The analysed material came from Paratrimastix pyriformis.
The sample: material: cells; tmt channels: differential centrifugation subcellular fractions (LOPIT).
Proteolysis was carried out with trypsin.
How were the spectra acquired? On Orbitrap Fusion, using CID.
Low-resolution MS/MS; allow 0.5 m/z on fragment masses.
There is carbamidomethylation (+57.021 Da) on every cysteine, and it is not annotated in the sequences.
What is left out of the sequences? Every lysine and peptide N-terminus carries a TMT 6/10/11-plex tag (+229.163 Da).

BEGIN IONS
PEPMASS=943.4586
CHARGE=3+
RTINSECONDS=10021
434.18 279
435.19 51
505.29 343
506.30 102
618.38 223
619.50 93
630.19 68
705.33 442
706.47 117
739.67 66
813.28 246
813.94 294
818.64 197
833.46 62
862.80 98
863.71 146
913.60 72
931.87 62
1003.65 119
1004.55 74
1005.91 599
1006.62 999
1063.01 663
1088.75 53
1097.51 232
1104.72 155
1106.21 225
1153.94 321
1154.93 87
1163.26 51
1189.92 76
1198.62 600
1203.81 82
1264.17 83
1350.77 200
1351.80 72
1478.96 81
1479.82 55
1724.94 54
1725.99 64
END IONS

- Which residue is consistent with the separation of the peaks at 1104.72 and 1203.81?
  For a gap of 99.09, the match is valine (V), with residue mass 99.07.

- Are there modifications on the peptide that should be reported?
  No reportable modification.

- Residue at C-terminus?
  R = arginine.

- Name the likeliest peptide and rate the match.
  ENMTQDECIQFVTNALSLAMQR (confidence 99%)

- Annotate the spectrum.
  y3 at 434.18, y3 iso1 at 435.19, y4 at 505.29, y4 iso1 at 506.30, y5 at 618.38, y5 iso1 at 619.50, y6 or b4 at 705.33, b11(2+) at 813.28, y7 at 818.64, b5 at 833.46, b12(2+) at 862.80, b13(2+) at 913.60, y16-H2O(2+) at 931.87, y9 at 1003.65, y9 iso1 at 1004.55, b15(2+) at 1005.91, y10 at 1104.72, b17(2+) at 1106.21, b18-H2O(2+) at 1153.94, y11 at 1203.81, y12 or b9 at 1350.77, y13 at 1478.96, y13 iso1 at 1479.82, b12 at 1724.94, b12 iso1 at 1725.99

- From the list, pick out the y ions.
  y3, y4, y5, y7, y9, y10, y11 and y13.

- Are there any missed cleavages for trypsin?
  Missed sites: 0.

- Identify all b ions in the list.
  b5, b11, b12, b13, b15 and b17.

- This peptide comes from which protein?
  proteasome endopeptidase complex (PAPYR_6527, A0ABQ8UHD8), residues 168 to 189.